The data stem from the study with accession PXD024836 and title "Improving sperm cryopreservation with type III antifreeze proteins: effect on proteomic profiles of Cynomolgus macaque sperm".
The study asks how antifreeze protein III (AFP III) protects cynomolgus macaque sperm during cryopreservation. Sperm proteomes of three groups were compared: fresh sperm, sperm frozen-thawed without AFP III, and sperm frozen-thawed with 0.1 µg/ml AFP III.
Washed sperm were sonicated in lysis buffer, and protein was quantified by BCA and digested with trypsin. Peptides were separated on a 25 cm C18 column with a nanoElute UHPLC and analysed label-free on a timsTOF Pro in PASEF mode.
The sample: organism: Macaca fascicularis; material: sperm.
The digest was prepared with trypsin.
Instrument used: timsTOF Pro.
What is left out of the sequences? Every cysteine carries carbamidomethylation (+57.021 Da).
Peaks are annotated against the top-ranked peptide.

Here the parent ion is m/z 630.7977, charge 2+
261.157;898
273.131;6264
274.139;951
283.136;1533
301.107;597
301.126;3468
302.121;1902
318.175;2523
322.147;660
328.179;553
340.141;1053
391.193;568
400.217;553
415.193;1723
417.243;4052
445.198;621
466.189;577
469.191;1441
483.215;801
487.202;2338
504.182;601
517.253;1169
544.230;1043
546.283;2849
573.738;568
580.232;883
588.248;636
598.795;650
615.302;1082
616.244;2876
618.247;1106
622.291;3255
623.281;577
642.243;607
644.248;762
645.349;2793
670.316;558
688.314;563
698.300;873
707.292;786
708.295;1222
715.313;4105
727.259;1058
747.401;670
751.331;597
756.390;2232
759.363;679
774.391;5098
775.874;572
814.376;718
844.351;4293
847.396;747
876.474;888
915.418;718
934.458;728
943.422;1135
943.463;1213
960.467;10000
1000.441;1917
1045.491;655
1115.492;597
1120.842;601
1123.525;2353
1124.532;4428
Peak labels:
261.157	y2 +NK
318.175	y3 +G
417.243	y4 +V
546.283	y5 +E
645.349	y6 +V
774.391	y7 +E
960.467	y8 +W
1123.525	y9 +Y
301.126	b2 +HY
487.202	b3 +W
616.244	b4 +E
715.313	b5 +V
844.351	b6 +E
943.422	b7 +V
1000.441	b8 +G
400.217	y4-NH3
756.390	y7-H2O
469.191	b3-H2O
273.131	a2
588.248	a4
622.291	precursor-NH3 2+
415.193	internal WEV
Proposed sequence: HYWEVEVGNK
Probability correct: 99%
Not ruled out: none
PTMs: none; Theoretical neutral mass: 1259.5935 Da; Explained intensity: 64%; Observed mass: 1259.581 Da; Residues whose order the peaks leave open: N9-K10